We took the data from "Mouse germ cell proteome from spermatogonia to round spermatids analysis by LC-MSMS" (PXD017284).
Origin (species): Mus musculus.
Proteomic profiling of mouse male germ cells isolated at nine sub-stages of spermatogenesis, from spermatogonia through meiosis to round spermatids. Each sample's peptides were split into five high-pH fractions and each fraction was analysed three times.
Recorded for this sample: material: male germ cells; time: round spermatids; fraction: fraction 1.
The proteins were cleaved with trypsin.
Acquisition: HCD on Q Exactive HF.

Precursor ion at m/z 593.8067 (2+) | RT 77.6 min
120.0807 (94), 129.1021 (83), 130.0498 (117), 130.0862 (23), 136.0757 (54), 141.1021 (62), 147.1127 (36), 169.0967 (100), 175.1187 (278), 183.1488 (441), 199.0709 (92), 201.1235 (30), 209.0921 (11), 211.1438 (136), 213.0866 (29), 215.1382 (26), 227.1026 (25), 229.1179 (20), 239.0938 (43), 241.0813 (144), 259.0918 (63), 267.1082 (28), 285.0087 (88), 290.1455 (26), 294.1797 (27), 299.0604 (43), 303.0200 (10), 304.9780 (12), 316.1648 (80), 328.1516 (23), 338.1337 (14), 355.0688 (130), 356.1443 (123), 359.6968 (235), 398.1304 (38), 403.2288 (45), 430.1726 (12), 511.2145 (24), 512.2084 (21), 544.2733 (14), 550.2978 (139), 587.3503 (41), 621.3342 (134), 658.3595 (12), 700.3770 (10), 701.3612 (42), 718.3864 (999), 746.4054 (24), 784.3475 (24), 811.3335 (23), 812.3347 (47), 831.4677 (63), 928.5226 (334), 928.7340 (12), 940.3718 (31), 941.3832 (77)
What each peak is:
175.1187: y1 +R
290.1455: y2 +D
403.2288: y3 +L
550.2978: y4 +F
621.3342: y5 +A
718.3864: y6 +P
359.6968: y6^2
831.4677: y7 +L
928.5226: y8 +P
130.0498: b1 +[+42.0106]-S
259.0918: b2 +E
356.1443: b3 +P
700.3770: y6-18
701.3612: y6-17
241.0813: b2-18
338.1337: b3-18
328.1516: a3
141.1021: int(PA-28)
169.0967: int(PA)
183.1488: int(PL-28)
201.1235: int(LD-28)
209.0921: int(EP-18)
211.1438: int(PL)
227.1026: int(EP)
229.1179: int(LD)
316.1648: int(PAF)
544.2733: int(PAFLD)
120.0807: Imm-F
Peptide call: [+42.0106]-SEPLPAFLDR
Est. probability: 99%
Molecular formula: C54H83N13O17 | Monoisotopic mass: 1185.6030 Da | Precursor error: -3.5 ppm | Matched intensity: 77% | Source protein: Isoform 2 of Vacuolar protein sorting-associated protein 26A (Vps26a, P40336-2) | Protein positions: 2-11 | Taxon: Mus musculus | Measured neutral mass: 1185.599 Da